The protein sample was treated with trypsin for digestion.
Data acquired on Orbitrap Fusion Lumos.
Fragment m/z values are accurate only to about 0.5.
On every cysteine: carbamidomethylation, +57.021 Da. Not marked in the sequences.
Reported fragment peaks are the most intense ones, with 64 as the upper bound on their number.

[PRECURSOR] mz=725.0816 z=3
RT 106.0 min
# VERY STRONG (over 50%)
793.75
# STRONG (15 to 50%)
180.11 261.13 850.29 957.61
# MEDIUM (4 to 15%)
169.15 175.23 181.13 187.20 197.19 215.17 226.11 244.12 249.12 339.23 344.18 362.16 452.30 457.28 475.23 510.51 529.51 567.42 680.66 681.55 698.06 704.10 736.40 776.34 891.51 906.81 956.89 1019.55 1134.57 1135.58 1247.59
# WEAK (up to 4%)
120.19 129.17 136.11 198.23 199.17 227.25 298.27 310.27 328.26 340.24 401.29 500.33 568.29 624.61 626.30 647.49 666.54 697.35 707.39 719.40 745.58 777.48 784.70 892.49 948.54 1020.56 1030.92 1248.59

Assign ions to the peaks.
175.23 = y(1) | 401.29 = y(3) | 500.33 = y(4) | 647.49 = y(5) | 776.34 = y(6) | 891.51 = y(7) | 1019.55 = y(8) | 1134.57 = y(9) | 793.75 = y(13)(2+) | 850.29 = y(14)(2+) | 906.81 = y(15)(2+) | 261.13 = b(2) | 362.16 = b(3) | 475.23 = b(4) | 344.18 = b(3)-H2O | 457.28 = b(4)-H2O | 120.19 = Imm-F | 777.48 = y(6)+i | 892.49 = y(7)+i | 1020.56 = y(8)+i | 1135.58 = y(9)+i

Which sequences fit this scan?
LM[Oxidation]TLLPQLLDKDEFVLLR (confidence 99%)

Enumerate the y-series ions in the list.
y1, y3, y4, y5, y6, y7, y8, y9, y13, y14 and y15.